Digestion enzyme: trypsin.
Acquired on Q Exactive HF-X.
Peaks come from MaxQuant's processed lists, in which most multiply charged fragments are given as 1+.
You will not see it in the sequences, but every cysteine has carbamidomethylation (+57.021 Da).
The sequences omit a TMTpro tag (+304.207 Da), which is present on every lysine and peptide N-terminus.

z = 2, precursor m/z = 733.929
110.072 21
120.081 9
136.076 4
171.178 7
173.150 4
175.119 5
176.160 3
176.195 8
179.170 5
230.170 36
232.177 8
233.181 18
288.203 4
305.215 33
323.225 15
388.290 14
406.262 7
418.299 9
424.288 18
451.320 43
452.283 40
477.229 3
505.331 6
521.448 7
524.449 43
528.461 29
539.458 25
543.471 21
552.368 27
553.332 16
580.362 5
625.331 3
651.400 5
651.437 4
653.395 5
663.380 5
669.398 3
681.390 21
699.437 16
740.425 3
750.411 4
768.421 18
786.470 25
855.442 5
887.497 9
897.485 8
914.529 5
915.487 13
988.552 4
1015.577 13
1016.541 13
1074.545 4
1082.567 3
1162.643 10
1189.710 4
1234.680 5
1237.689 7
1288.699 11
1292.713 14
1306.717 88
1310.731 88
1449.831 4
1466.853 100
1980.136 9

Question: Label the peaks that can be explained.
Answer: y1 (451.320), y2 (552.368), y3 (699.437), y4 (786.470), y5 (914.529), y6 (1015.577), b1 (452.283), b2 (553.332), b3 (681.390), b4 (768.421), b5 (915.487), b6 (1016.541), b3-H2O (663.380), b4-H2O (750.411), b5-H2O (897.485), a1 (424.288), a3 (653.395), a4 (740.425), a5 (887.497), a6 (988.552), p (1466.853), imm(F) (120.081), tag ion (305.215)

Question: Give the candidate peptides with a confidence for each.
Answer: FTQSFTK [0.99]

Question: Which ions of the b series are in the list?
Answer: b1, b2, b3, b4, b5 and b6.

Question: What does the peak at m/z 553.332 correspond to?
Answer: The peak at m/z 553.332 belongs to b2, i.e. the first 2 residues (FT), charge 1+.